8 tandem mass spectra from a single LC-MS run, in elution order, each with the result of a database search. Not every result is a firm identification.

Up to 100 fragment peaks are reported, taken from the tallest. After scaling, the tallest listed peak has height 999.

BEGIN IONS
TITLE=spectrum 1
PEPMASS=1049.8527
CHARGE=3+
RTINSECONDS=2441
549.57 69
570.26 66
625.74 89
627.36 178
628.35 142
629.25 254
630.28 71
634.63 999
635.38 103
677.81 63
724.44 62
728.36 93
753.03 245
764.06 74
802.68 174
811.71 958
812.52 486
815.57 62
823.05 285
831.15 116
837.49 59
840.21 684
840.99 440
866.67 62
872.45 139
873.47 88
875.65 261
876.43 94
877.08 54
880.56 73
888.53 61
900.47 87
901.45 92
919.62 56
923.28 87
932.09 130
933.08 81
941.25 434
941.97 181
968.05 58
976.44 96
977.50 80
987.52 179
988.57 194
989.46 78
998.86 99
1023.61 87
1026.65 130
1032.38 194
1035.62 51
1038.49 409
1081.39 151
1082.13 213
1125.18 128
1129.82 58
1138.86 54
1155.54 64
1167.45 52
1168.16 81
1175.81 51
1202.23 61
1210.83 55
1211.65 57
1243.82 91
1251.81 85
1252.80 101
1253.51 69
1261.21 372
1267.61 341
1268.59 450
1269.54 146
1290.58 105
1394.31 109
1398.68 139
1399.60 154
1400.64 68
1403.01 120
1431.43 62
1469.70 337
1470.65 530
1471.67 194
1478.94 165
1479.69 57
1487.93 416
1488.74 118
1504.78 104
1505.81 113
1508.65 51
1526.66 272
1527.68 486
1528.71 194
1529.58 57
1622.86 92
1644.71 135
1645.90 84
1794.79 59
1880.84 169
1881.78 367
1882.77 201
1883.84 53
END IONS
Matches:
* (+229.16)-GPTGSP(+15.99)GTSGPP(+15.99)GSAGPP(+15.99)GSP(+15.99)GPQGSTGPQGIR (0.30)
* other (0.70)
Annotated peaks: 634.63 [y13^2+] | 811.71 [y17^2+] | 840.21 [y18^2+] | 941.25 [b20^2+] | 1261.21 [b27^2+] | 1267.61 [y13] | 1469.70 [b15] | 1526.66 [b16] | 875.65 [y19^2+] | 629.25 [b5] | 988.57 [b21-H2O^2+] | 987.52 [b9] | 627.36 [y6] | 1880.84 [b20] | 1081.39 [y24^2+] | 872.45 [y9] | 1398.68 [b14] | 932.09 [b20-H2O^2+] | 728.36 [y7] | 873.47 [y9 isotope] | 900.47 [b8] | 764.06 [b16^2+] | 630.28 [b5 isotope] | 570.26 [y5] | 677.81 [y14^2+] | 1431.43 [y32^2+] | 815.57 [y8] | 724.44 [b6-H2O] | 888.53 [b19-H2O^2+] | 1210.83 [b26^2+] | 1508.65 [b16-H2O]

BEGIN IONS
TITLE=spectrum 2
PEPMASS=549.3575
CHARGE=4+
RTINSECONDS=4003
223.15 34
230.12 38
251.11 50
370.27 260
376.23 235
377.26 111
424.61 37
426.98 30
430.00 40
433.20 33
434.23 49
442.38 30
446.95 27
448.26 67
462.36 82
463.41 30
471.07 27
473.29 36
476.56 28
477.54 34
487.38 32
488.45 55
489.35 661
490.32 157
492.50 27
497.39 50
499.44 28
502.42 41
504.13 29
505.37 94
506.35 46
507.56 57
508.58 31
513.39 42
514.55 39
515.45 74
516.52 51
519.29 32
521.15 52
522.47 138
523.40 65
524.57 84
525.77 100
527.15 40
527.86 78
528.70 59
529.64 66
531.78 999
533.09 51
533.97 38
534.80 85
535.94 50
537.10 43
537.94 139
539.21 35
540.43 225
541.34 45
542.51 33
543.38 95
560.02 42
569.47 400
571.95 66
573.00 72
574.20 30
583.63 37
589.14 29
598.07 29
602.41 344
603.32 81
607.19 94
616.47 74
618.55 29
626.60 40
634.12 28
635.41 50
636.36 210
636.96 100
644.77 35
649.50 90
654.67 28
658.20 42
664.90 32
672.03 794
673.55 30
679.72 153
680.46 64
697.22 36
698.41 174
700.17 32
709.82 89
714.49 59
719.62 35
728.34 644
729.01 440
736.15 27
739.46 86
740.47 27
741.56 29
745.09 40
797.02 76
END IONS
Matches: no peptide assigned

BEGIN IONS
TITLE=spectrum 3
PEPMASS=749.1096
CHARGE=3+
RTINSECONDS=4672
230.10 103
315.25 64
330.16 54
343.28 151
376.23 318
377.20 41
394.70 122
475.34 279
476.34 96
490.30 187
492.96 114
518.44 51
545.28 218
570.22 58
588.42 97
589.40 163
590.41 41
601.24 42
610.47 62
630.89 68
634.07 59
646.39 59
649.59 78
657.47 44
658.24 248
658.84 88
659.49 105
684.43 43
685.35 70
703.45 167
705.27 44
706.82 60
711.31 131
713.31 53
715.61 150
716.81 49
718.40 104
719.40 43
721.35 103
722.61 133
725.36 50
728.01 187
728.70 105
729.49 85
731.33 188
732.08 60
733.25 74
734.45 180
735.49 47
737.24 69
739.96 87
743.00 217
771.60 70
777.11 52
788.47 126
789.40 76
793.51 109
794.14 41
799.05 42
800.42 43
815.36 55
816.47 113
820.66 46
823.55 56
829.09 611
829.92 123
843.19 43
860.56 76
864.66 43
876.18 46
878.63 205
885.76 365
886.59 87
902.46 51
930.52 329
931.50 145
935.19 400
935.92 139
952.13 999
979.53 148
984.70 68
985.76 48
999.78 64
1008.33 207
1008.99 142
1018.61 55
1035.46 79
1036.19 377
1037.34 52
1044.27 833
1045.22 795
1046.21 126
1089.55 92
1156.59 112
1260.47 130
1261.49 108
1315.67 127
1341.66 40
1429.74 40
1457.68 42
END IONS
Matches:
* (+229.16)-IFVGGLNPEATEE(+14.02)K(+229.16)IR (0.90)
Elemental formula: C96[13C]8H171N23[15N]2O29; Theoretical neutral mass: 2244.2884 Da; Precursor mass error: +8.3 ppm; Residues whose order the peaks leave open: P8-E9, T11-E12, E13-K14
Annotated peaks: 952.13 [y15^2+] | 829.09 [y13^2+] | 1036.19 [b15^2+] | 930.52 [b7] | 658.24 [y9^2+] | 545.28 [y7^2+] | 878.63 [y14^2+] | 490.30 [b2] | 703.45 [b5] | 589.40 [b3] | 343.28 [b1] | 715.61 [y10^2+] | 979.53 [b14^2+] | 931.50 [b7 isotope] | 1315.67 [y9] | 788.47 [y4] | 394.70 [y4^2+] | 816.47 [b6] | 1156.59 [b9] | 1089.55 [y7] | 789.40 [y4 isotope] | 685.35 [b5-H2O] | 315.25 [a1] | 646.39 [b4] | 1018.61 [y6] | 800.42 [y12^2+] | 1457.68 [b12] | 590.41 [b3 isotope] | 1429.74 [y10]

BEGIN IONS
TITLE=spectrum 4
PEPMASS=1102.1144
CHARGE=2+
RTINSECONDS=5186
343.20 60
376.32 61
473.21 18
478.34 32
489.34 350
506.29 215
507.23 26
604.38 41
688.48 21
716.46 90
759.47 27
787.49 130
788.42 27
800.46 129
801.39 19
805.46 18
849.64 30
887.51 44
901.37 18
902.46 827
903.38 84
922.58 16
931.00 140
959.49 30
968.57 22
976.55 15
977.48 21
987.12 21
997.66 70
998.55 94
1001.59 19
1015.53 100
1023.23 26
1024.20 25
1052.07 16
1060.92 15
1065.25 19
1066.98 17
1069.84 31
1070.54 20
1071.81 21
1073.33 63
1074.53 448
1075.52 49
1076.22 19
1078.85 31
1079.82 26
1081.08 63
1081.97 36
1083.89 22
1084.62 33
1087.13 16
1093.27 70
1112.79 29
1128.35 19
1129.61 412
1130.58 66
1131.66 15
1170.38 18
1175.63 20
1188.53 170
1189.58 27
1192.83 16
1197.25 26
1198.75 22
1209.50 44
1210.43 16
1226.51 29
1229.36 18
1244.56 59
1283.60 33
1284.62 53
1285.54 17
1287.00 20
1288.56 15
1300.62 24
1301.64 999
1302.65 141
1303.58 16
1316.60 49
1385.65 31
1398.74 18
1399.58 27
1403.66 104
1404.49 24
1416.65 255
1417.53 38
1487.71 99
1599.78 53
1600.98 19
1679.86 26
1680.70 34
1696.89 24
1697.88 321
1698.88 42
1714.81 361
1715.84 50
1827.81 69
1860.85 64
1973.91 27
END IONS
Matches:
* (+229.16)-LYPIAN(+0.98)GN(+0.98)NQSPVDIK(+229.16) (0.70)
* (+229.16)-LYPIAN(+0.98)GNN(+0.98)QSPVDIK(+229.16) (0.30)
The peaks do not settle the modification site.
Annotated peaks, taking the likeliest candidate: 1301.64 [y10] | 902.46 [b6] | 1074.53 [b8] | 1129.61 [y8] | 1714.81 [b14] | 489.34 [y2] | 1697.88 [y14] | 1416.65 [y11] | 506.29 [b2] | 1188.53 [b9] | 1302.65 [y10 isotope] | 931.00 [y15^2+] | 787.49 [b5] | 800.46 [y5] | 1403.66 [b11] | 1015.53 [y7] | 1487.71 [y12] | 998.55 [y7-NH3] | 716.46 [b4] | 903.38 [b6 isotope] | 1827.81 [b15] | 1130.58 [y8 isotope] | 1860.85 [y15] | 376.32 [y1] | 343.20 [b1] | 1244.56 [y9] | 1599.78 [b13] | 1284.62 [y10-NH3] | 1715.84 [b14 isotope] | 1075.52 [b8 isotope] | 1316.60 [b10] | 887.51 [y6] | 1698.88 [y14 isotope] | 604.38 [y3] | 1417.53 [y11 isotope] | 1283.60 [y10-H2O] | 478.34 [a2] | 1385.65 [b11-H2O] | 849.64 [y14^2+] | 959.49 [b7] | 788.42 [b5 isotope] | 759.47 [a5] | 1399.58 [y11-NH3] | 1189.58 [b9 isotope] | 507.23 [b2 isotope] | 1679.86 [y14-H2O] | 1696.89 [b14-H2O] | 1404.49 [b11 isotope] | 688.48 [a4] | 801.39 [y5 isotope] | 1285.54 [y10-NH3 isotope]

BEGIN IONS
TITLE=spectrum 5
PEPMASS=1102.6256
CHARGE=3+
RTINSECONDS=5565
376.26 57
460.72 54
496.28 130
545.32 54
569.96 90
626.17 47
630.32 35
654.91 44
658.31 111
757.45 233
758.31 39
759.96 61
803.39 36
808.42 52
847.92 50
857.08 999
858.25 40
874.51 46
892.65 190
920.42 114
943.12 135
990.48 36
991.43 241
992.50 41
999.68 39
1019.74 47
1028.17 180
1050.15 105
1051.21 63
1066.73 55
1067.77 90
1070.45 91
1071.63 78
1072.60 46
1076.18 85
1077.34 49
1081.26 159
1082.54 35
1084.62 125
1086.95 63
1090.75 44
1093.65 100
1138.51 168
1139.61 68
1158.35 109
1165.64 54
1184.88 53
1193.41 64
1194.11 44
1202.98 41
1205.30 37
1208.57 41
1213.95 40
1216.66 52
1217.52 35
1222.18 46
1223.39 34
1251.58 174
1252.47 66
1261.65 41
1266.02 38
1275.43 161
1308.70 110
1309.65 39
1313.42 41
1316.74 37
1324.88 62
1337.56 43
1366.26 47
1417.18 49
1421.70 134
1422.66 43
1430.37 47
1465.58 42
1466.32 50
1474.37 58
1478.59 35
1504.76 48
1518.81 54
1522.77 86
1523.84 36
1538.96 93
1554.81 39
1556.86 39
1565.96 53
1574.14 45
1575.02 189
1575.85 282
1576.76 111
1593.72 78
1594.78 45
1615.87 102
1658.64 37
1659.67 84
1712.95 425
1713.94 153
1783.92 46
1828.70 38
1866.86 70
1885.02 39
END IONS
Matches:
* (+229.16)-ENNAVYAFLGLTAPPGSK(+229.16)E(+14.02)AEVQAK(+229.16) (0.85)
* other (0.15)
Elemental formula: C141[13C]12H244N33[15N]3O44; Theoretical neutral mass: 3304.8276 Da; Precursor mass error: +8.3 ppm; Residues whose order the peaks leave open: N3-A4, G16-E19
Annotated peaks: 857.08 [y12^2+] | 1712.95 [y12] | 1575.85 [b13-H2O] | 991.43 [b7] | 757.45 [b5] | 892.65 [y13^2+] | 1028.17 [y16^2+] | 1251.58 [b9] | 1138.51 [b8] | 1275.43 [y20^2+] | 1713.94 [y12 isotope] | 943.12 [y14^2+] | 1421.70 [b11] | 496.28 [b7^2+] | 1084.62 [y17^2+] | 920.42 [b6] | 1576.76 [b13-H2O isotope] | 658.31 [b4] | 1308.70 [b10] | 1158.35 [y18^2+] | 1615.87 [y11] | 569.96 [b8^2+] | 1522.77 [b12] | 1593.72 [b13] | 1139.61 [b8 isotope] | 1252.47 [b9 isotope] | 1324.88 [y21^2+] | 759.96 [y10^2+] | 1474.37 [y24^2+] | 376.26 [y1] | 1518.81 [y10] | 1216.66 [b19^2+] | 808.42 [y11^2+] | 1417.18 [y23^2+] | 1504.76 [b12-H2O] | 1366.26 [b22^2+] | 1430.37 [b23^2+] | 1783.92 [y13] | 874.51 [y6] | 1594.78 [b13 isotope] | 1422.66 [b11 isotope] | 992.50 [b7 isotope] | 758.31 [b5 isotope] | 1309.65 [b10 isotope] | 999.68 [y15^2+] | 1885.02 [y14] | 1316.74 [b21^2+] | 803.39 [y5] | 1523.84 [b12 isotope] | 630.32 [a4]

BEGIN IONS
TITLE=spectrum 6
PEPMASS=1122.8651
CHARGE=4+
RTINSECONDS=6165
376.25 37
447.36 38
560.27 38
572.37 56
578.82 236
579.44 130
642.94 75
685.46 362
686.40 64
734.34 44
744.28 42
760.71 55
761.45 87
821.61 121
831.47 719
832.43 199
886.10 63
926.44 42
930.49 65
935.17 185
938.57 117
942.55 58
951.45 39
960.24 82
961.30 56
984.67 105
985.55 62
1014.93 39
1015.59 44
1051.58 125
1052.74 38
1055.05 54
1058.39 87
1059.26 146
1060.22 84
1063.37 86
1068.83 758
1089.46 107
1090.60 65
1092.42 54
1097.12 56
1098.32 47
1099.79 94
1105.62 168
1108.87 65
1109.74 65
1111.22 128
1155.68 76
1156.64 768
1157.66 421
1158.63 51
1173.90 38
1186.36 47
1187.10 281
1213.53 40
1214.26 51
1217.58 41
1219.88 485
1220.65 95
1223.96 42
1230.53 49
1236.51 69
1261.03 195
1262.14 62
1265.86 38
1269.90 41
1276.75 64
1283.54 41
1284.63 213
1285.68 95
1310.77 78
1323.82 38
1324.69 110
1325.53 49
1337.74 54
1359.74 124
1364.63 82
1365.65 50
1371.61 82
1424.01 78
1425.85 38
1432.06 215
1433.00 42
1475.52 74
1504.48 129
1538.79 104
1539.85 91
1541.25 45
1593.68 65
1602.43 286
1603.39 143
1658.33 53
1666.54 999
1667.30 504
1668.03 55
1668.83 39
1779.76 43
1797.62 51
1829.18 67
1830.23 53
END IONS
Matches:
* (+229.16)-ASAILPGVLGSETLSNEVFQESEEEK(+229.16)QPEVPSSLAK(+229.16) isolated at M+1 (0.75)
* (+229.16)-ASAILPGVLGSETLSNEVFQ(+0.98)ESEEEK(+229.16)QPEVPSSLAK(+229.16) (0.20)
Deamidation and a 13C precursor both add about 1 Da.
Annotated peaks, taking the likeliest candidate: 1666.54 [b27^2+] | 1156.64 [y9] | 831.47 [y6] | 1157.66 [y9 isotope] | 685.46 [b5] | 1602.43 [b26^2+] | 1187.10 [y17^2+ or b21^2+] | 578.82 [y9^2+] | 1432.06 [y21^2+] | 1284.63 [y10] | 832.43 [y6 isotope] | 1261.03 [y18^2+] | 935.17 [b17^2+] | 1051.58 [b9] | 821.61 [y11^2+] | 938.57 [b8] | 1324.69 [b12] | 984.67 [b18^2+] | 1538.79 [b14] | 1285.68 [y10 isotope] | 1539.85 [b14 isotope] | 1058.39 [b19^2+ or y15^2+] | 642.94 [y10^2+] | 930.49 [y7] | 686.40 [b5 isotope] | 886.10 [y12^2+] | 572.37 [b4] | 1325.53 [b12 isotope] | 734.34 [y5] | 560.27 [y3] | 1052.74 [b9 isotope] | 447.36 [y2] | 1425.85 [b13] | 376.25 [y1]

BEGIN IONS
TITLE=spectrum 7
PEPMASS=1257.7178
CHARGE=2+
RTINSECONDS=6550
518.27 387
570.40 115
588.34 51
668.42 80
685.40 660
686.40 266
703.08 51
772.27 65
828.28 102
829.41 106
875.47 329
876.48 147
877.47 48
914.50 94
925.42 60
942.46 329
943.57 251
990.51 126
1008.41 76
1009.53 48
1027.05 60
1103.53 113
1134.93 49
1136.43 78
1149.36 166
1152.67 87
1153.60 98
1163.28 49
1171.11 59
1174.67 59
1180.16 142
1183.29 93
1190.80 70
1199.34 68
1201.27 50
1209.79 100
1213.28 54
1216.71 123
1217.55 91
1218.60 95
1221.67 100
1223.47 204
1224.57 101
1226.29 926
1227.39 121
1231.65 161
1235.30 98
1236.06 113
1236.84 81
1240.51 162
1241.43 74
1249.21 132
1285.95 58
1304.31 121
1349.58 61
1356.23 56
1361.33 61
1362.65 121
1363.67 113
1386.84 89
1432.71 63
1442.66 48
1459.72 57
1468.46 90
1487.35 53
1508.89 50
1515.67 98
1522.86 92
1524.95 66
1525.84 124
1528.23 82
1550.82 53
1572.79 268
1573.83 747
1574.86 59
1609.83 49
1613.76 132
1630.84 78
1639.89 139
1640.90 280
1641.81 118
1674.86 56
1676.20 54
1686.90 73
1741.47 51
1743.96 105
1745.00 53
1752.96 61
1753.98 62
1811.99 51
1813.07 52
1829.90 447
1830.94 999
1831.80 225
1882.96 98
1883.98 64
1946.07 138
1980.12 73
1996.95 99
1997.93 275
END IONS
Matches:
* (+229.16)-ILNN(+0.98)SGLPITSAIDLEDAAK(+229.16) (0.95)
Elemental formula: C105[13C]8H190N24[15N]2O37; Theoretical neutral mass: 2513.3994 Da; Precursor mass error: +8.6 ppm; Residues whose order the peaks leave open: I1-N3, P8-I9, T10-S11, E16-D17, A18-K20
Annotated peaks: 685.40 [b4] | 1829.90 [y16] | 518.27 [y3] | 875.47 [y6] | 942.46 [b7] | 1572.79 [y13] | 686.40 [b4 isotope] | 943.57 [b7 isotope] | 876.48 [y6 isotope] | 1639.89 [b14] | 990.51 [y7] | 1362.65 [y11] | 570.40 [b3] | 1103.53 [y8] | 1363.67 [y11 isotope] | 829.41 [b6] | 1996.95 [b17] | 914.50 [a7] | 1152.67 [b9] | 668.42 [b4-NH3] | 1980.12 [b17-NH3] | 1524.95 [b13] | 772.27 [b5] | 1753.98 [b15 isotope] | 1752.96 [b15] | 925.42 [b7-NH3] | 1174.67 [y9] | 1813.07 [y16-H2O isotope] | 1811.99 [y16-H2O]

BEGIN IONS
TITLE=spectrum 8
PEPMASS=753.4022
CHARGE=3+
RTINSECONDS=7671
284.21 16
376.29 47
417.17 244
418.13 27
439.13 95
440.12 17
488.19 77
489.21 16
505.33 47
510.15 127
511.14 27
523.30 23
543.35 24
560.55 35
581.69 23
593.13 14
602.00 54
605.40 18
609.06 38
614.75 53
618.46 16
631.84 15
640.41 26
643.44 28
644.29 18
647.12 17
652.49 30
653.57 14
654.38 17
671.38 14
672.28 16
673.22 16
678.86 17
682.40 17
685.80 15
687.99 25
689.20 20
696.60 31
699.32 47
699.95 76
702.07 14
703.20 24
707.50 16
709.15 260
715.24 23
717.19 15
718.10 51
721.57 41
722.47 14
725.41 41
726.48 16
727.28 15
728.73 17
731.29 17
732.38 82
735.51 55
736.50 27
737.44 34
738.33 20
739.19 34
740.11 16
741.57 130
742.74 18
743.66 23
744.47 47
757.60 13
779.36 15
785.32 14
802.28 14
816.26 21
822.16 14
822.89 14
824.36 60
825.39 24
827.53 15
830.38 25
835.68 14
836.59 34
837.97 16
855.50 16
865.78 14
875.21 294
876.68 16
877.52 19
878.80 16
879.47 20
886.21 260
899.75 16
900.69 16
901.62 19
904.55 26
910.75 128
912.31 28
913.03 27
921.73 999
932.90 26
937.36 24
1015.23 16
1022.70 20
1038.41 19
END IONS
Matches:
* (+229.16)-LLSTLFNTTTISQVAPGED and a sodium ion in place of a proton (+21.982 Da), position not fixed by the fragments (0.40)
* other (0.60)
Annotated peaks: 875.21 [b14^2+] | 709.15 [b11-H2O^2+] | 910.75 [b15^2+] | 510.15 [y5] | 439.13 [y4] | 824.36 [y8] | 737.44 [y7] | 511.14 [y5 isotope] | 904.55 [b6] | 543.35 [b3] | 937.36 [y9] | 825.39 [y8 isotope] | 738.33 [y7 isotope] | 440.12 [y4 isotope]

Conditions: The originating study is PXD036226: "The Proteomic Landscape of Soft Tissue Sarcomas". The sample analysed here came from Homo sapiens. Sample conditions: material: formalin-fixed paraffin-embedded tumour tissue; clinical group: soft tissue sarcoma; mixed: 10 sarcoma patient samples plus pooled reference; fraction: high-pH fraction 05. Cleavage enzyme: trypsin. Fragmentation was carried out by CID, with Orbitrap Fusion Lumos as the instrument. The fragment scans are low resolution (about ±0.5 m/z).